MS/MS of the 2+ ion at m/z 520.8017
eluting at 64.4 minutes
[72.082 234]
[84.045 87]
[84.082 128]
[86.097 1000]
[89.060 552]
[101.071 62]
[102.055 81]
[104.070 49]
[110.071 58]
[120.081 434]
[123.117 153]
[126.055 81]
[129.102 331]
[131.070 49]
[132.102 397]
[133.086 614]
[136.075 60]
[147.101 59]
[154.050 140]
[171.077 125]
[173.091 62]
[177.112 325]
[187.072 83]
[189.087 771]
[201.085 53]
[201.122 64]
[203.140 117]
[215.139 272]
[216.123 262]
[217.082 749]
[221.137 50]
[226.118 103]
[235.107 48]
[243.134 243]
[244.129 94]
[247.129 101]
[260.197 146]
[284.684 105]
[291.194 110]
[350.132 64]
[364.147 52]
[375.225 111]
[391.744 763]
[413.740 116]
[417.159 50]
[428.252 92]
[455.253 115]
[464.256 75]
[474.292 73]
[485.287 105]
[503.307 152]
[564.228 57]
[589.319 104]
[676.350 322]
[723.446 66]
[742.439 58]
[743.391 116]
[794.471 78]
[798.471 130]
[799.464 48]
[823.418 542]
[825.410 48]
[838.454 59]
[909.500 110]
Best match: LELKEPQAL [likely, 75%] / LEIQEKPAL [long shot, 20%]
The evidence is split between these peptides.
Measured neutral mass: 1039.589 Da
Interpreted peaks (first sequence): 132.102 = y1, 203.140 = y2, 428.252 = y4, 798.471 = y7, 464.256 = y8++, 243.134 = b2, 838.454 = b7, 909.500 = b8, 455.253 = b8++, 215.139 = a2, 84.045 = imm(E-H2O), 84.082 = imm(K-NH3), 86.097 = imm(L/I), 101.071 = imm(Q), 102.055 = imm(E)
Further peaks fit a co-eluting peptide: SEFSDVDKL, 2+, precursor 520.25. Ions: 217.082 = b2, 260.197 = y2, 364.147 = b3, 375.225 = y3, 474.292 = y4, 589.319 = y5, 676.350 = y6, 823.418 = y7

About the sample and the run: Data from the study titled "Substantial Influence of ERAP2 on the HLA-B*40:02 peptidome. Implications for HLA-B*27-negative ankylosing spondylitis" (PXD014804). The sample originates from Homo sapiens. Recorded for this sample: strain: HMy2.C1R transfected with HLA-B*40:02; material: B lymphoblastoid cells; extract: HLA class I-bound peptides (W6/32 immunoaffinity, acid elution). The analysis was done without digesting the sample with a protease. The peptide ions were fragmented by HCD; the mass spectrometer was Q Exactive.